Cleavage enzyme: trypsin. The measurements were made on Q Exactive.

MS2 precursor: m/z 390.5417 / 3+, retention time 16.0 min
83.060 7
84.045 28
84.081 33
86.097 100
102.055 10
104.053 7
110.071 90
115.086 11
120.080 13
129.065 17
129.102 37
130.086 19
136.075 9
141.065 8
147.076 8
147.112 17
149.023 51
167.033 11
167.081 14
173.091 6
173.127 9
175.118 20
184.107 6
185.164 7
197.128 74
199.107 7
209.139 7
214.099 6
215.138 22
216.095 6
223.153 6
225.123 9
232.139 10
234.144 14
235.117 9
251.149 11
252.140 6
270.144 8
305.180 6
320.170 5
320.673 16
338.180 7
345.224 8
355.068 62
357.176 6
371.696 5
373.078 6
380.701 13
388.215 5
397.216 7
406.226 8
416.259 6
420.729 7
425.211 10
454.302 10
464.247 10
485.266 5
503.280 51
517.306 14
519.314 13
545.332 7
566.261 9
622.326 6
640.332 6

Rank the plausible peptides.
  ELSSLHPTASK | 99%

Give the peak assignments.
84.05 [E-H2O immonium], 84.08 [K-NH3 immonium], 86.10 [L/I immonium], 102.06 [a1], 110.07 [H immonium], 129.10 [y1-H2O], 130.09 [y1-NH3], 147.11 [y1], 215.14 [a2], 225.12 [b2-H2O], 234.14 [y2], 252.14 [y5(2+)], 270.14 [internal PTA], 305.18 [y3], 320.17 [internal SLH-H2O], 320.67 [y6(2+)], 338.18 [internal SLH], 357.18 [internal PTAS], 388.22 [y4-H2O], 406.23 [y4], 420.73 [y8(2+)], 425.21 [internal SSLH], 464.25 [y9(2+)], 485.27 [y5-H2O], 503.28 [y5], 622.33 [y6-H2O], 640.33 [y6]

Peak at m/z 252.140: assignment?
m/z 252.140 is identified as y5(2+), representing the last 5 residues (PTASK), charge 2+.